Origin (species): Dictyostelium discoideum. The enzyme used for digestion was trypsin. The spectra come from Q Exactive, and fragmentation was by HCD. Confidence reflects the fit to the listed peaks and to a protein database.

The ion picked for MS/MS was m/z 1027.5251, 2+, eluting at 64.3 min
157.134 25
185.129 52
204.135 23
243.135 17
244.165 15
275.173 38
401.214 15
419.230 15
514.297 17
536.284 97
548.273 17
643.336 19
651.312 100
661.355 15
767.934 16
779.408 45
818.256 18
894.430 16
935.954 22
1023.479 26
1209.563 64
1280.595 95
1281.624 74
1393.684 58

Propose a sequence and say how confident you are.
AIIESFLAWEDKN(+0.98)GGFAGK (99%)

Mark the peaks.
| m/z | ion |
|---|---|
| 157.13 | a2 |
| 185.13 | b2 |
| 204.14 | y2 |
| 243.14 | int(IE) |
| 275.17 | y3 |
| 419.23 | int(SFLA) |
| 514.30 | b5 |
| 536.28 | y6 |
| 651.31 | y7 |
| 661.36 | b6 |
| 779.41 | y8 |
| 894.43 | y9 |
| 1023.48 | y10 |
| 1209.56 | y11 |
| 1280.60 | y12 |
| 1393.68 | y13 |